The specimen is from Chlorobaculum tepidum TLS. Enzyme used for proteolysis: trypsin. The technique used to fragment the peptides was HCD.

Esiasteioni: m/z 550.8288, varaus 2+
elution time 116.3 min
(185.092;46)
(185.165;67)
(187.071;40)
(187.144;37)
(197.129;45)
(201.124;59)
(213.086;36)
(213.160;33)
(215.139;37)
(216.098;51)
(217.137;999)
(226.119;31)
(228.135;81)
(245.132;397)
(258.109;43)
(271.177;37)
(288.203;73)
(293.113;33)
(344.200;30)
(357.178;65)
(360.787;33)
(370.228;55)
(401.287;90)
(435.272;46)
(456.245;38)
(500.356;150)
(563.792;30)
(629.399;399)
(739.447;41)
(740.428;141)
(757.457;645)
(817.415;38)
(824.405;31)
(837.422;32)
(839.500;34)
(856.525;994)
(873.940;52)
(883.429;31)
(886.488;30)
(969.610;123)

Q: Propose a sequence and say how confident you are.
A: MIVQEVIIR
How sure: confident, 99%

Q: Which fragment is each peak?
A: y2 = 288.203; y3 = 401.287; y4 = 500.356; y5 = 629.399; y6 = 757.457; y7 = 856.525; y8 = 969.610; b2 = 245.132; b3 = 344.200; y2-17 = 271.177; y6-18 = 739.447; y6-17 = 740.428; y6-18^2 = 370.228; y7-17 = 839.500; a2 = 217.137; internal-IV-28 = 185.165; internal-IV = 213.160; internal-VQ = 228.135; internal-QE = 258.109; internal-VQE = 357.178; internal-VQEV = 456.245

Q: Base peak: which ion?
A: m/z 217.137 is labelled a2, which refers to the first 2 residues (MI), charge 1+, minus CO.

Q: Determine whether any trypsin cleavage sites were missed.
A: There are none.

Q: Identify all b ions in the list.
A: b2 and b3.